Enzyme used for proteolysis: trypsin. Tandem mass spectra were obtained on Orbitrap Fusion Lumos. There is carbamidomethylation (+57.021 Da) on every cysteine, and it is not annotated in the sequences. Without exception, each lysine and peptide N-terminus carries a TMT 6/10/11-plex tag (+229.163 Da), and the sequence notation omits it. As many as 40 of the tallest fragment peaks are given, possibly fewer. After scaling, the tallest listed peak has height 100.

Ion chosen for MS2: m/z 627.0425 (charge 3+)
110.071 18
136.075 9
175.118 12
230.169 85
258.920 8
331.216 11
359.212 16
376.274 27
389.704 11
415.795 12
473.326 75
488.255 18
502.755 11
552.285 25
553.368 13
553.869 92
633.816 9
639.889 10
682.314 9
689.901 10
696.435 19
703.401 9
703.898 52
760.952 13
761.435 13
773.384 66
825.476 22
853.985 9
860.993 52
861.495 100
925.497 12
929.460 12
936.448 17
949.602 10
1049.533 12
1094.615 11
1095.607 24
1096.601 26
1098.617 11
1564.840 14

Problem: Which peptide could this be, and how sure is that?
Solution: EELGDYLKPK [99%]

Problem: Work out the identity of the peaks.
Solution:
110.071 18 ?
136.075 9 immonium Y
175.118 12 ?
230.169 85 intact tag
258.920 8 ?
331.216 11 a1
359.212 16 b1
376.274 27 y1
389.704 11 ?
415.795 12 y3++
473.326 75 y2
488.255 18 b2
502.755 11 ?
552.285 25 ?
553.368 13 ?
553.869 92 y5++
633.816 9 ?
639.889 10 y7++
682.314 9 ?
689.901 10 ?
696.435 19 y8++
703.401 9 ?
703.898 52 b8++
760.952 13 y9++
761.435 13 ?
773.384 66 b5
825.476 22 ?
853.985 9 ?
860.993 52 ?
861.495 100 ?
925.497 12 ?
929.460 12 ?
936.448 17 b6
949.602 10 ?
1049.533 12 b7
1094.615 11 ?
1095.607 24 ?
1096.601 26 ?
1098.617 11 ?
1564.840 14 ?

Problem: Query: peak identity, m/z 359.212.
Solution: The signal at m/z 359.212 corresponds to b1, namely the first residue (E), charge 1+.

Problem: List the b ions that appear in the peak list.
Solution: b1, b2, b5, b6, b7 and b8.